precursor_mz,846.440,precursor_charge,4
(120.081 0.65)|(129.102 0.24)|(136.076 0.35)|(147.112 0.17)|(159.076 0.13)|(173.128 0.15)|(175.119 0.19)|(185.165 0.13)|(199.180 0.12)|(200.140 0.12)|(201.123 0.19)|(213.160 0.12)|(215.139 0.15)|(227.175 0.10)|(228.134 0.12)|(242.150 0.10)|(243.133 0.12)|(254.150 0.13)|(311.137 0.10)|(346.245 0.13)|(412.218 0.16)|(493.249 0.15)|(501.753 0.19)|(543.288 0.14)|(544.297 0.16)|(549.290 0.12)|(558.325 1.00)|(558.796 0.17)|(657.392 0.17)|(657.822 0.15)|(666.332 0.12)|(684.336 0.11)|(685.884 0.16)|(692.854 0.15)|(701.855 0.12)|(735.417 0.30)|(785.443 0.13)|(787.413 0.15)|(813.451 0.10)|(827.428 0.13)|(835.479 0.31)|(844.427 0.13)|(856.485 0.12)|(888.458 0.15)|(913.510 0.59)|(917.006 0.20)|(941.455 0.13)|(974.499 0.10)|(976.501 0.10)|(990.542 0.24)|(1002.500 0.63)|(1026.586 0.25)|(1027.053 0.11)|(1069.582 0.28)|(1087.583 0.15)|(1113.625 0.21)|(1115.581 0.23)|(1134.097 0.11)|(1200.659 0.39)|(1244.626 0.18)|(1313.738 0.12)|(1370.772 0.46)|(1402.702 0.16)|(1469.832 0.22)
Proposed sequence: ASLDRPFTNLESAFYSIVGLSSLGAQVPDAKK as its M+1 isotope
Probability correct: 0.90
Lower-ranked matches: n/a
Calculated mass: 3380.7616 Da
Explained intensity: 87%
Bonds covered: 24 of 31
Residues the ladder does not order: A1-S2, L3-R5, P6-F7, S16-I17, P28-D29, A30-K31
Marked peaks: 147.11: y1 | 346.25: y3 | 558.33: y5 | 657.39: y6 | 785.44: y7 | 856.49: y8 | 913.51: y9 | 1026.59: y10 | 1113.63: y11 | 1200.66: y12 | 1313.74: y13 | 1370.77: y14 | 685.88: y14²⁺ | 1469.83: y15 | 735.42: y15²⁺ | 835.48: y17²⁺ | 917.01: y18²⁺ | 990.54: y19²⁺ | 1069.58: y21²⁺ | 1134.10: y22²⁺ | 159.08: b2 | 543.29: b5 | 787.41: b7 | 888.46: b8 | 1002.50: b9 | 501.75: b9²⁺ | 1115.58: b10 | 1244.63: b11 | 666.33: b12²⁺ | 1402.70: b13 | 701.86: b13²⁺ | 129.10: y1-H2O | 254.15: b3-H2O | 549.29: b10-H2O²⁺ | 657.82: b12-NH3²⁺ | 692.85: b13-H2O²⁺ | 974.50: a9 | 1087.58: a10 | 173.13: internal SL-CO | 185.17: internal IV-CO | 200.14: internal AK | 201.12: internal SL | 213.16: internal IV | 215.14: internal LE-CO | 228.13: internal NL | 242.15: internal LGA | 243.13: internal LE | 311.14: internal FY | 412.22: internal PDAK | 120.08: imm F | 136.08: imm Y

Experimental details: Biological source: Homo sapiens. Digestion: trypsin. Fragment ions were generated by HCD.